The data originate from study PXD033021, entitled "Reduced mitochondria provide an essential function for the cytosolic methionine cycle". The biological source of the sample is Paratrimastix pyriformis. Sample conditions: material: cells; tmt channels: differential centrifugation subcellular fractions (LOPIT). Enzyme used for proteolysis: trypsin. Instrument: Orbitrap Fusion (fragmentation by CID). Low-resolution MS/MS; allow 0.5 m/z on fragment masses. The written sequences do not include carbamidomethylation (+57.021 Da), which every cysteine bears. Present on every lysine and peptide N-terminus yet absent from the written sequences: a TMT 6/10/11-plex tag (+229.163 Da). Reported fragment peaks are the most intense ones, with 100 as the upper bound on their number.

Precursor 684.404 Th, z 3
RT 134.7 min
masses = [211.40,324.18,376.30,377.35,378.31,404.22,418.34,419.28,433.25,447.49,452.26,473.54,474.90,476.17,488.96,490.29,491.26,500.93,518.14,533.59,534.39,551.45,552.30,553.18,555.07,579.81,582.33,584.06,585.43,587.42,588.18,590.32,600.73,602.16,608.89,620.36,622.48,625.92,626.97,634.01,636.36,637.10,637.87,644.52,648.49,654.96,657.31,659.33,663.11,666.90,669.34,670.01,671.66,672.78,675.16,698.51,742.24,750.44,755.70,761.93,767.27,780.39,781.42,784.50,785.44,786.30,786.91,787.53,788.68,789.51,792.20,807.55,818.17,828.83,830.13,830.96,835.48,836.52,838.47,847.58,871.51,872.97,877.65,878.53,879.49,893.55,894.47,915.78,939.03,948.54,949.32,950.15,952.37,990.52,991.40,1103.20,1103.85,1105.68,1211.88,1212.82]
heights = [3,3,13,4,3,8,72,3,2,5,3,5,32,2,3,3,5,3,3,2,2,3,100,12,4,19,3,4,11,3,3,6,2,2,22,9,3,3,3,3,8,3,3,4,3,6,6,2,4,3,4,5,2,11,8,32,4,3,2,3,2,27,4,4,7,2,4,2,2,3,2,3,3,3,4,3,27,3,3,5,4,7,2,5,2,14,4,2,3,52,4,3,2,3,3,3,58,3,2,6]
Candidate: EILLHIPLLCEDK
Confidence: 99%
PTMs: only the fixed ones | Calculated mass: 2050.1902 Da | Matched intensity: 56% | From protein: 13 kDa ribonucleoprotein-associated protein (PAPYR_1840, A0ABQ8USA7) | Location: 62-74 | Organism: Paratrimastix pyriformis | Neutral mass: 2050.190 Da | Specificity: one end was not made by the enzyme
Annotation: y7²⁺ at 552.30, b5²⁺ at 418.34, b6 at 948.54, b4 at 698.51, b6²⁺ at 474.90, y4 at 780.39, b5 at 835.48, y8²⁺ at 608.89, b8²⁺ at 579.81, y5 at 893.55, y1 at 376.30, b3 at 585.43, y3 at 620.36, y2 at 491.26, y4 isotope at 781.42, y5 isotope at 894.47, y1 isotope at 377.35, b5 isotope at 836.52